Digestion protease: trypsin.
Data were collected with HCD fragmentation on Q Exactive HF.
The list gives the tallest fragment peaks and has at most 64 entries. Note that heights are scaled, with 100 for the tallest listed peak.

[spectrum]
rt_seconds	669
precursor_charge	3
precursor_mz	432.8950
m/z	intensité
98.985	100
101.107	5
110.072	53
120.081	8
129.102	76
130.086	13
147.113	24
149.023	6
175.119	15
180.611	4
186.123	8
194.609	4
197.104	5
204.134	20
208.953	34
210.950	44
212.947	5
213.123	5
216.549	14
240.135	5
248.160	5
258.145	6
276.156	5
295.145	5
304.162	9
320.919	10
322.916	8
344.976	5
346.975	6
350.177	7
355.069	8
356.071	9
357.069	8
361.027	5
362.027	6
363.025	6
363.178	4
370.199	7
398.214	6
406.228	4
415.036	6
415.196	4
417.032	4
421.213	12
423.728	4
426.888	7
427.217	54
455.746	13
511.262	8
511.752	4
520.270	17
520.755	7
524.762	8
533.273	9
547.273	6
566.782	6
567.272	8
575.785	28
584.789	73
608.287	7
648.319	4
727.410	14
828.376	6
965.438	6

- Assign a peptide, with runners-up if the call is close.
  KEEQRVEGHGK, probability 99%

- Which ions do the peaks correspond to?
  {"y1-H2O": 129.102, "y10++": 584.789, "parent-NH3+++": 427.217, "imm(H)": 110.072, "b10++": 575.785, "y1": 147.113, "y2": 204.134, "y9++": 520.270, "y8++": 455.746, "y1-NH3": 130.086, "y2-H2O": 186.123, "b10-NH3++": 567.272, "y9-H2O++": 511.262, "parent-H2O+++": 426.888, "y4": 398.214, "b2": 258.145, "b10-H2O++": 566.782, "b9++": 547.273, "a1": 101.107, "b2-H2O": 240.135, "y9-NH3++": 511.752}

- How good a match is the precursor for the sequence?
  Calc. m/z 432.8933, error +3.8 ppm.

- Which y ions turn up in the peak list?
  y1, y2, y4, y8, y9 and y10.

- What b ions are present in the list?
  b2, b9 and b10.